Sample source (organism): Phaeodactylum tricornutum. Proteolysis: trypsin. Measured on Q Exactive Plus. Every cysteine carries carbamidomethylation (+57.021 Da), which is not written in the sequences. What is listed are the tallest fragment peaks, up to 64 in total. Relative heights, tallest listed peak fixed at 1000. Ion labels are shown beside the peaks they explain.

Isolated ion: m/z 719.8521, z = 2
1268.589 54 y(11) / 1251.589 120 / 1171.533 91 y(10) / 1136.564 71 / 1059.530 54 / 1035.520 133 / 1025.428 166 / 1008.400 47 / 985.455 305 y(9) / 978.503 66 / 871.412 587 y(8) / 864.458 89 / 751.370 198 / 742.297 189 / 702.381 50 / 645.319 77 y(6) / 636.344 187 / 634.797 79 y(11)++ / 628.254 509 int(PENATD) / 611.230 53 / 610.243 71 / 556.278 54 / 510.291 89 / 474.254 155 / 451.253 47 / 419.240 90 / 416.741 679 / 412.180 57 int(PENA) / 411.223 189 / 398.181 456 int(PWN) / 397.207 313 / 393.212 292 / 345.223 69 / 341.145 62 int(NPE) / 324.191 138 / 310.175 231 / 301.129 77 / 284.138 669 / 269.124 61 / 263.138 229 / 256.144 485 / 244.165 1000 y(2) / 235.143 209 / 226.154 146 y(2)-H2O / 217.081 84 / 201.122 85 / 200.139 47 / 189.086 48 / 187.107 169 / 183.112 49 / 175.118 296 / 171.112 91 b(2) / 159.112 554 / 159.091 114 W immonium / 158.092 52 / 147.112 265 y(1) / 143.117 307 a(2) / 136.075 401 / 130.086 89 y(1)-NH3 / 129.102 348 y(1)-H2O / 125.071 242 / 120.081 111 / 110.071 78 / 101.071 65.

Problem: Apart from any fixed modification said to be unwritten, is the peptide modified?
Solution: No, nothing to report.

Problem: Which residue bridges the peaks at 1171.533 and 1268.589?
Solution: Observed 97.056, residue mass 97.053, matched to proline (P).

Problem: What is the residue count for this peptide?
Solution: Length: 13 residues.

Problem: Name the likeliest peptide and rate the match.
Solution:
1. AVPWNPENATDPK | very high

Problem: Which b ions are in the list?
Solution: b2.